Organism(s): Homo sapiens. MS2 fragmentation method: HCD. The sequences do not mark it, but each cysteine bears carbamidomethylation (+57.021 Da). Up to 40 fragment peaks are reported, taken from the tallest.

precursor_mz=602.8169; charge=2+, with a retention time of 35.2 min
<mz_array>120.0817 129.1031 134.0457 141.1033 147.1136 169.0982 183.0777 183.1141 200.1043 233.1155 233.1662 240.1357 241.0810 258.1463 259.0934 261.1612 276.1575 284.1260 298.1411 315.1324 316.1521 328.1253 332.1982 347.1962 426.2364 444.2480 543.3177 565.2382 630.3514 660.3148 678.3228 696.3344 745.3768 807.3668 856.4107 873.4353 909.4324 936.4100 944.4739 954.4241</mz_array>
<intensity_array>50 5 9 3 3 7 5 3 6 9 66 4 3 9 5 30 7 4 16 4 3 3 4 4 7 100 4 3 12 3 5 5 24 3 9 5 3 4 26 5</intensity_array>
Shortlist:
#1 FLAQDSVPAEK (99%)
Elemental formula: C54H85N13O18
Monoisotopic mass: 1203.6136 Da
Bonds covered: 9 of 10
Neutral mass: 1203.619 Da
Stretches of unproven order: F1-L2
Annotated peaks:
* 120.08 = immonium F
* 129.10 = y1-H2O
* 141.10 = int PA-CO
* 147.11 = y1
* 169.10 = int PA
* 200.10 = int AQ
* 233.17 = a2
* 258.15 = y2-H2O
* 261.16 = b2
* 276.16 = y2
* 298.14 = int PAE
* 315.13 = int AQD
* 332.20 = b3
* 347.20 = y3
* 426.24 = y4-H2O
* 444.25 = y4
* 543.32 = y5
* 630.35 = y6
* 745.38 = y7
* 856.41 = y8-NH3
* 873.44 = y8
* 944.47 = y9